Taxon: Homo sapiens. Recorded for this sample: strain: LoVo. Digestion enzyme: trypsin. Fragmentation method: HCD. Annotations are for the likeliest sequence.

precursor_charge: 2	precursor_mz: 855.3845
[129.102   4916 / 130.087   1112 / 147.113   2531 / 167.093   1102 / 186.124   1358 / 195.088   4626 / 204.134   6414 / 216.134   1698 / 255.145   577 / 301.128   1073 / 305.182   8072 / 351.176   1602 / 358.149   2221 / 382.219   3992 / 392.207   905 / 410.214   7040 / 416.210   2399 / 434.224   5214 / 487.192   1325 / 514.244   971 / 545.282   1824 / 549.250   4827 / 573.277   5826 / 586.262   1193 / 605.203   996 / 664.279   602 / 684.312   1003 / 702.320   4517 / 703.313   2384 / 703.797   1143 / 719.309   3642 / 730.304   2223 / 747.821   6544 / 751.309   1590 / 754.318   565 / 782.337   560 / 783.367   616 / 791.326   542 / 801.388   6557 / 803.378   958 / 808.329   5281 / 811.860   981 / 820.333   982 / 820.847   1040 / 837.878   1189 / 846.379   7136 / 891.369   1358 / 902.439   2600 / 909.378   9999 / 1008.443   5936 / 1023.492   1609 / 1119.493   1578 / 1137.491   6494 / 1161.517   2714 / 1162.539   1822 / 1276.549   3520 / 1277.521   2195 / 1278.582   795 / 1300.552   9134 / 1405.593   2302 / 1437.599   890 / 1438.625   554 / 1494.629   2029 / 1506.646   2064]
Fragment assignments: 147.11: y1 | 204.13: y2 | 305.18: y3 | 434.22: y4 | 549.25: y5 | 664.28: y6 | 751.31: y7 | 808.33: y8 | 909.38: y9 | 1008.44: y10 | 1137.49: y11 | 1300.55: y12 | 1437.60: y13 | 719.31: y13^2+ | 1494.63: y14 | 747.82: y14^2+ | 811.86: y15^2+ | 216.13: b2 | 410.21: b4 | 573.28: b5 | 702.32: b6 | 801.39: b7 | 902.44: b8 | 1161.52: b11 | 1276.55: b12 | 1405.59: b13 | 1506.65: b14 | 782.34: b15^2+ | 129.10: y1-H2O | 130.09: y1-NH3 | 186.12: y2-H2O | 416.21: y4-H2O | 891.37: y9-H2O | 255.15: b3-H2O | 392.21: b4-H2O | 684.31: b6-H2O | 382.22: a4 | 545.28: a5 | 846.38: precursor-H2O^2+ | 167.09: internal-GH-CO | 195.09: internal-GH | 301.13: internal-HY | 358.15: internal-GHY | 487.19: internal-GHYE
Top candidate: SKGHYEVTGSDDETGK, confident
Formula: C70H108N20O30
Theoretical neutral mass: 1708.7540 Da
Error: +0.2 ppm
Matched intensity: 86%
Stretches of unproven order: none